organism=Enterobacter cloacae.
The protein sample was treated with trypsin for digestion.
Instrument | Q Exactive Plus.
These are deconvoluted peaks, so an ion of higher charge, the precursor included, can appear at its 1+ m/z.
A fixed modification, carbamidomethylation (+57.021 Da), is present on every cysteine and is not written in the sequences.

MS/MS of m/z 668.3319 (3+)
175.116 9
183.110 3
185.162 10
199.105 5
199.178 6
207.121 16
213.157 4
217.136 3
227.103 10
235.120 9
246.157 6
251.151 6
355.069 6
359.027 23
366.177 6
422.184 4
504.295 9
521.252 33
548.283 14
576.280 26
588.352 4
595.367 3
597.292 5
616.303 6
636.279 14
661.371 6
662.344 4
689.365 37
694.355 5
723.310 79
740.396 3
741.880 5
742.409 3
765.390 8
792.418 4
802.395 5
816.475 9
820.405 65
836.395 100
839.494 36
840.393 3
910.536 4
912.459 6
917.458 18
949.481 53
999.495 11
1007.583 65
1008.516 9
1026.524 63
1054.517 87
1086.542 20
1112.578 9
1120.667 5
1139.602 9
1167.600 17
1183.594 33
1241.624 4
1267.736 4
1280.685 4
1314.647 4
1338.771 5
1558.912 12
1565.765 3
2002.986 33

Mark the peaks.
y3 +CSR = 422.18, y4 +V = 521.25, y5 +D = 636.28, y6 +S = 723.31, y7 +L = 836.40, y8 +L = 949.48, y9 +H = 1086.54, y10 +P = 1183.59, b5 = 576.28, b6 +L = 689.37, b7 +M = 820.41, b8 +P = 917.46, b9 +H = 1054.52, b10 +L = 1167.60, b11 +L = 1280.69, b13 2+ +SD = 741.88, b7-H2O = 802.40, a5 = 548.28, a6 = 661.37, a9 = 1026.52, a10 = 1139.60, p = 2002.99, internal PH = 235.12, internal HL = 251.15, internal LDH = 366.18

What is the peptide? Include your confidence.
* [-17.0265]-QVLDHLMPHLLSDVCSR [very strong, 99%]

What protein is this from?
Bifunctional glutamine synthetase adenylyltransferase/adenylyl-removing enzyme (glnE, A0AAW6NRN0), residues 502 to 518; it is shared, with other genes numbering 1.

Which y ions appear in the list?
y3, y4, y5, y6, y7, y8, y9 and y10.

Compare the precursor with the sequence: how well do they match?
The expected m/z is 668.3328, making the error -1.3 ppm.

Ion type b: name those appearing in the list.
b5, b6, b7, b8, b9, b10, b11 and b13.